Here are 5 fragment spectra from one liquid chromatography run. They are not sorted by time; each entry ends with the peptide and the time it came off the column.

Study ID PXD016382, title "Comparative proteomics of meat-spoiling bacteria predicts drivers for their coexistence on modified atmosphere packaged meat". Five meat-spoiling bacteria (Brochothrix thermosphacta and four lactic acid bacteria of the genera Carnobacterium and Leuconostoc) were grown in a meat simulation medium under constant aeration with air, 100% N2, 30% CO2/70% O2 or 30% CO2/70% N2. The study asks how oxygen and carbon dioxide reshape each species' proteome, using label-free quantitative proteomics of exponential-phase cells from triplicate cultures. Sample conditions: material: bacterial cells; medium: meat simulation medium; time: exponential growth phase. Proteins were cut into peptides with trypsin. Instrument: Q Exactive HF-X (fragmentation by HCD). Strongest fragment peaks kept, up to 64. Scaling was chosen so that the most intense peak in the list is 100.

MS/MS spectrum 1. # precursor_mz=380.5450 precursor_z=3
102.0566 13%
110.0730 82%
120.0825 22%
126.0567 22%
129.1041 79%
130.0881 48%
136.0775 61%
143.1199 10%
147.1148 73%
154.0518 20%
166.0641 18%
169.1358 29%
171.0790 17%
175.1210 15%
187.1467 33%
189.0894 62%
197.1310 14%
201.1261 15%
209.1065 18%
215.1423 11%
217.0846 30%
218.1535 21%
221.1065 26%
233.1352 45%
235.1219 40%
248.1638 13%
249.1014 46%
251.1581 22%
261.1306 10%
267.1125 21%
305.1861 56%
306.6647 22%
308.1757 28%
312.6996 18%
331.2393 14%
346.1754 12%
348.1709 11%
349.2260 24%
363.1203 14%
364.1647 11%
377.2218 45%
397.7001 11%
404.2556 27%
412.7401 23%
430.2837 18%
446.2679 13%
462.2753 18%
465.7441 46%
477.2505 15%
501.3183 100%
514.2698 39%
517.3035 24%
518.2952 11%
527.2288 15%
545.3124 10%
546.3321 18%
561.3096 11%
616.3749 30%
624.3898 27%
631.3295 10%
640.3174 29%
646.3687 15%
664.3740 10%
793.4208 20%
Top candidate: SEVAHVAN[+0.9840]LAK
Estimated probability: 0.99
Assignments:
mz,ion
147.1148,y1
218.1535,y2
331.2393,y3
446.2679,y4
517.3035,y5
616.3749,y6
377.2218,y7++
412.7401,y8++
462.2753,y9++
217.0846,b2
129.1041,y1-H2O
130.0881,y1-NH3
201.1261,y2-NH3
189.0894,a2
308.1757,int VAH
102.0566,immonium E
110.0730,immonium H
Retention time: 31.6 min

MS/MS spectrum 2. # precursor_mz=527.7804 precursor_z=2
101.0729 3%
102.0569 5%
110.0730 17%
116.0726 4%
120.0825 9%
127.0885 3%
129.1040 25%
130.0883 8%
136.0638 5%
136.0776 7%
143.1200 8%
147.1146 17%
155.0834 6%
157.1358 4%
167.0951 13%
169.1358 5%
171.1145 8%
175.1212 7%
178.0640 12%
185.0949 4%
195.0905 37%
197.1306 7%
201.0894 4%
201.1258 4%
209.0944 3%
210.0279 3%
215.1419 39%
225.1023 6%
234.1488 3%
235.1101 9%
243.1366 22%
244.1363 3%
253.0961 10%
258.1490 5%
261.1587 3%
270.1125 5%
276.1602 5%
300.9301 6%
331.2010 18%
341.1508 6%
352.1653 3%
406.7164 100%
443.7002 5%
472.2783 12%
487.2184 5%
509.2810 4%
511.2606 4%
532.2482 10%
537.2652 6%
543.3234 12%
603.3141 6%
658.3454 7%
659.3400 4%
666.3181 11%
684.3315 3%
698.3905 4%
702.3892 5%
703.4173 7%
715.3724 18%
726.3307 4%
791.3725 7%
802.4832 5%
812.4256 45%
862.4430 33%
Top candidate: IEPGDAPVEK
Estimated probability: 0.99
Assignments:
mz,ion
147.1146,y1
276.1602,y2
472.2783,y4
543.3234,y5
658.3454,y6
715.3724,y7
812.4256,y8
406.7164,y8++
243.1366,b2
129.1040,y1-H2O
130.0883,y1-NH3
258.1490,y2-H2O
215.1419,a2
127.0885,int PG-CO
155.0834,int PG
169.1358,int PV-CO
197.1306,int PV
270.1125,int PGD
341.1508,int PGDA
102.0569,immonium E
Retention time: 30.0 min

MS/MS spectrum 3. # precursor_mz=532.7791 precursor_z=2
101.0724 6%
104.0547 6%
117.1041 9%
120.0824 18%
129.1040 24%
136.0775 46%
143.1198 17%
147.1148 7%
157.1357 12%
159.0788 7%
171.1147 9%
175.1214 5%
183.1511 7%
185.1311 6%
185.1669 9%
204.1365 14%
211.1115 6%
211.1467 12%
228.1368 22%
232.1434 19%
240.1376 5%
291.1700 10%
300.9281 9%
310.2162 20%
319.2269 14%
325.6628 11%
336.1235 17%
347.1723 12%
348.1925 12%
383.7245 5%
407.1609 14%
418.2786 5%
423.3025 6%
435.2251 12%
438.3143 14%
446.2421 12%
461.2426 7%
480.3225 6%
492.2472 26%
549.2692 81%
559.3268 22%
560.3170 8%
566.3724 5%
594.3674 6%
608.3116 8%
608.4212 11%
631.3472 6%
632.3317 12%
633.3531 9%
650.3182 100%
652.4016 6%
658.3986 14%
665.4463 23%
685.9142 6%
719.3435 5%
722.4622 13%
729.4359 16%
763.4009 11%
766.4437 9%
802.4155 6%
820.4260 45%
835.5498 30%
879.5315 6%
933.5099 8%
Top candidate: DGYAVIVN[+0.9840]GR
Estimated probability: 0.99
Assignments:
mz,ion
175.1214,y1
232.1434,y2
347.1723,y3
446.2421,y4
559.3268,y5
658.3986,y6
729.4359,y7
336.1235,b3
407.1609,b4
136.0775,immonium Y
Retention time: 41.2 min

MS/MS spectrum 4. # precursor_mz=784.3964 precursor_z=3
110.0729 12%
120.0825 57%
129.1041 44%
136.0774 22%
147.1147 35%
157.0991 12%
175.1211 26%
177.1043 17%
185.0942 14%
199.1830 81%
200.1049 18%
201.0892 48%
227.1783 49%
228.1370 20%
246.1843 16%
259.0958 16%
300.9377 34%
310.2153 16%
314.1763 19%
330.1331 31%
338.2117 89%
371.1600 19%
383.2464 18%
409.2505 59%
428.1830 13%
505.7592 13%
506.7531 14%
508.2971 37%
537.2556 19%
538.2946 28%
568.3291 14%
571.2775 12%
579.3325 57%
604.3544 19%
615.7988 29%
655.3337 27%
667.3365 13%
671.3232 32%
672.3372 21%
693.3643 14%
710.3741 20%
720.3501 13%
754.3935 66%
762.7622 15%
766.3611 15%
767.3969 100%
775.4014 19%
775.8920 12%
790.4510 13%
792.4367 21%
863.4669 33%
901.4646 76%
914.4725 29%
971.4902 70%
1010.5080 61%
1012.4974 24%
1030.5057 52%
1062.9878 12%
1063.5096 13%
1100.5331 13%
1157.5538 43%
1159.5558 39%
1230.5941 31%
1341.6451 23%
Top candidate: ILEEAHVAM[+15.9949]PSGEGFGMAGYLR
Estimated probability: 0.90
Assignments:
mz,ion
175.1211,y1
508.2971,y4
579.3325,y5
710.3741,y6
767.3969,y7
914.4725,y8
971.4902,y9
1100.5331,y10
1157.5538,y11
1341.6451,y13
671.3232,y13++
1062.9878,y20++
227.1783,b2
693.3643,b6
792.4367,b7
863.4669,b8
1010.5080,b9
505.7592,b9++
338.2117,b3-H2O
538.2946,b5-H2O
199.1830,a2
157.0991,int PS-CO
185.0942,int PS
201.0892,int EA
259.0958,int EE
330.1331,int EEA
371.1600,int PSGE
428.1830,int PSGEG
110.0729,immonium H
120.0825,immonium F
136.0774,immonium Y
Retention time: 51.3 min

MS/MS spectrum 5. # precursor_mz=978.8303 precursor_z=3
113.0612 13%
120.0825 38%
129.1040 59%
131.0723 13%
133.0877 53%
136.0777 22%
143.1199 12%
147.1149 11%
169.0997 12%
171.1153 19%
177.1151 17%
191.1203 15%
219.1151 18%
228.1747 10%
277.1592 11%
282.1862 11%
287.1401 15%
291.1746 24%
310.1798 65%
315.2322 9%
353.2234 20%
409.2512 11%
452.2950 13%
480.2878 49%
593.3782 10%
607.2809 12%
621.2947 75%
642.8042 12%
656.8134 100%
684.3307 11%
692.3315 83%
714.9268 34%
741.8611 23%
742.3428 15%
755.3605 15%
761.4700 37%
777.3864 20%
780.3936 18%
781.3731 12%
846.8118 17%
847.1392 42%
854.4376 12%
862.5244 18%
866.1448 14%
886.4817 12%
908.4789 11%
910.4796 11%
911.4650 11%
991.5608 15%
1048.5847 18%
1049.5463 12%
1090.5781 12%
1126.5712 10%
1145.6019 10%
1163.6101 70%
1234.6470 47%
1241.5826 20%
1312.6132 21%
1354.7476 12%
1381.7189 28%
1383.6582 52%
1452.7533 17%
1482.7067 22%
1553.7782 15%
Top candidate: AVLEMVHQSMDAAVAFAN[+0.9840]GETPAIAVKY
Estimated probability: 0.99
Assignments:
mz,ion
310.1798,y2
409.2512,y3
480.2878,y4
593.3782,y5
761.4700,y7
991.5608,y9
1048.5847,y10
1163.6101,y11
1234.6470,y12
1381.7189,y13
1452.7533,y14
171.1153,b2
908.4789,b8
1241.5826,b11
621.2947,b11++
1312.6132,b12
656.8134,b12++
1383.6582,b13
692.3315,b13++
741.8611,b14++
1553.7782,b15
777.3864,b15++
1145.6019,y11-H2O
143.1199,a2
169.0997,int PA
191.1203,int AF-CO
219.1151,int AF
228.1747,int VK
282.1862,int PAI
353.2234,int PAIA
452.2950,int PAIAV
120.0825,immonium F
136.0777,immonium Y
Retention time: 60.2 min